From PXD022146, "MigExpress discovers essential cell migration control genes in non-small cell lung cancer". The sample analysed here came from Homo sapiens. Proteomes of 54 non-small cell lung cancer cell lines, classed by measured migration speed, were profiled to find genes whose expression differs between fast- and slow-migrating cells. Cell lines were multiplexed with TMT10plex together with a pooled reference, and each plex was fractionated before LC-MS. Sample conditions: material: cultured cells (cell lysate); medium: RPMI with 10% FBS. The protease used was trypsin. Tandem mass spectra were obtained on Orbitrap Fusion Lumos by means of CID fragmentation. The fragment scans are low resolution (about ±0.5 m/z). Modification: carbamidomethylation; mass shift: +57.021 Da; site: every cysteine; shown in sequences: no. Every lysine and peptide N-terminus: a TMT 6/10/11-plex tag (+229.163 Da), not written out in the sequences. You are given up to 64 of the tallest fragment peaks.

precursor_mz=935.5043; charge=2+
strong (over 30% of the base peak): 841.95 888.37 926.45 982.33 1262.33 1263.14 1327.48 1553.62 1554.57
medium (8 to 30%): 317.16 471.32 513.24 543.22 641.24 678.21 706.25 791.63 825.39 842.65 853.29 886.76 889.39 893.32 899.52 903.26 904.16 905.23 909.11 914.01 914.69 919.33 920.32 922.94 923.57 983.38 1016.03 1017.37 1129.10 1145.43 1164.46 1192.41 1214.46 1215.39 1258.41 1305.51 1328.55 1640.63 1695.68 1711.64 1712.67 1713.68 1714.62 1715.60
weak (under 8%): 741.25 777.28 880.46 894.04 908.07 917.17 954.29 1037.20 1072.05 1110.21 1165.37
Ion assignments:
m/z 678.21: y5
m/z 888.37: y7 +PI
m/z 1017.37: y8 +E
m/z 1164.46: y9 +F
m/z 1327.48: y10 +Y
m/z 1553.62: y12 +PE
m/z 777.28: y12 2+
m/z 317.16: b1 +S
m/z 543.22: b3 +PE
m/z 706.25: b4 +Y
m/z 853.29: b5 +F
m/z 982.33: b6 +E
m/z 1192.41: b8 +PI
m/z 1305.51: b9 +L
m/z 1695.68: b12 +NYL
m/z 825.39: a5
m/z 954.29: a6
m/z 926.45: precursor-H2O 2+
m/z 889.39: y7 M+1
m/z 983.38: b6 M+1
m/z 1165.37: y9 M+1
m/z 1328.55: y10 M+1
m/z 1554.57: y12 M+1
ID: SPEYFEPILNYLR
Confidence: firm
Modifications: only the fixed ones; Molecular formula: C86[13C]4H133N18[15N]O24; Theoretical neutral mass: 1868.9875 Da; Cleavages seen: 8 of 12; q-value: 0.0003; Protein: BTB/POZ domain-containing protein KCTD9 (KCTD9, Q7L273); Protein positions: 141-153